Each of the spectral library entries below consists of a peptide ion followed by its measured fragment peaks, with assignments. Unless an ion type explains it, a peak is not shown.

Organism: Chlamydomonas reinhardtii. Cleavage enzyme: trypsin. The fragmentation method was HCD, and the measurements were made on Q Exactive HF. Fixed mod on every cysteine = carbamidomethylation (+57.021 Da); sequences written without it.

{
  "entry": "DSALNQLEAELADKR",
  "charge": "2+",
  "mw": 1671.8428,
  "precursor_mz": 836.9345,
  "peaks": [[158.093, 12, "y1-17"], [175.119, 73, "y1"], [185.056, 43, "b2-18"], [203.067, 21, "b2"], [243.108, 10, "internal NQ"], [256.093, 69, "b3-18"], [274.104, 34, "b3"], [303.214, 100, "y2"], [602.359, 16, "y5"], [802.442, 30, "y7"], [931.477, 20, "y8"], [1044.569, 28, "y9"]]
}
Probability correct: 0.99